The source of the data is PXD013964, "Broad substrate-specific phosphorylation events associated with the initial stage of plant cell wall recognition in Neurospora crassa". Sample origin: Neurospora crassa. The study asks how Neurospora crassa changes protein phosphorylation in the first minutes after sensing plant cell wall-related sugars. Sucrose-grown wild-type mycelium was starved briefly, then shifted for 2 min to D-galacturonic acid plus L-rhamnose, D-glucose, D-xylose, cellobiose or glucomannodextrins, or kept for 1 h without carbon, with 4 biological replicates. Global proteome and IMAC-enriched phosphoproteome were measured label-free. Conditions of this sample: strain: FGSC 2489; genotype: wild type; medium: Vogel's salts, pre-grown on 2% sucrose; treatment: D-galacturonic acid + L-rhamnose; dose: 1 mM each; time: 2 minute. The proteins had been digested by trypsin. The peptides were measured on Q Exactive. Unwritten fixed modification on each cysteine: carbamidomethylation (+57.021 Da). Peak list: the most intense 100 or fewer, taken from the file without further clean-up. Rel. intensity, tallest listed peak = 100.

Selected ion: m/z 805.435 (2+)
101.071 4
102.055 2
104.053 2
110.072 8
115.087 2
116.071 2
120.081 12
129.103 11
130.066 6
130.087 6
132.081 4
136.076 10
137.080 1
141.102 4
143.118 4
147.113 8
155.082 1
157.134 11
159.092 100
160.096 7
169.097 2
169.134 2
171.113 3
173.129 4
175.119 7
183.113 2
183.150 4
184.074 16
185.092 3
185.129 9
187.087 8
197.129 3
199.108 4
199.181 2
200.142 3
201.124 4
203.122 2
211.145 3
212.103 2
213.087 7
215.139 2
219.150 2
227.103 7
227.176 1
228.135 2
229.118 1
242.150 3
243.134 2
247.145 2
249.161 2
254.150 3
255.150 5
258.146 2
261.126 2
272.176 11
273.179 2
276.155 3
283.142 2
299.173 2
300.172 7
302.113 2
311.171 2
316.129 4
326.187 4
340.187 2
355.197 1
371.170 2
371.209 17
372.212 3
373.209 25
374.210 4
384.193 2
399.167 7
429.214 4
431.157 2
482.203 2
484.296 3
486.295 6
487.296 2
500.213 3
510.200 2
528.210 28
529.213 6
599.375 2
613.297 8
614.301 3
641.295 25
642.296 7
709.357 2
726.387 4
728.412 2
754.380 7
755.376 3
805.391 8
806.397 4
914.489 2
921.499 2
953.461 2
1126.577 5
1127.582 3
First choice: ALWLPDWEIIPEK
Posterior probability: 99%
Mods: none
Share of listed intensity explained: 56%
Cleavages seen: 10 of 12
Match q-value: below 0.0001
Organism: Neurospora crassa
Precursor neutral mass: 1608.855 Da
Order not fixed by the main ion series: A1-L2, P5-D6
Peak assignments:
mz,ion
159.09,imm W
528.21,internal PDWE
373.21,y3+
641.30,internal PDWEI
371.21,b3+
157.13,a2+
129.10,y1-H2O+
185.13,b2+
147.11,y1+
754.38,internal PDWEII
160.10,imm W 13C
399.17,internal PDW
642.30,internal PDWEI 13C
529.21,internal PDWE 13C
486.30,y4+
130.09,y1-NH3+
1126.58,y9+
374.21,y3+ 13C
429.21,internal WEI
372.21,b3+ 13C
1127.58,y9+ 13C
276.16,y2+
484.30,b4+
258.15,y2-H2O+
914.49,y7+
102.06,imm E
431.16,internal DWE
487.30,y4+ 13C
599.38,y5+
728.41,y6+
340.19,internal IPE
355.20,y3-H2O+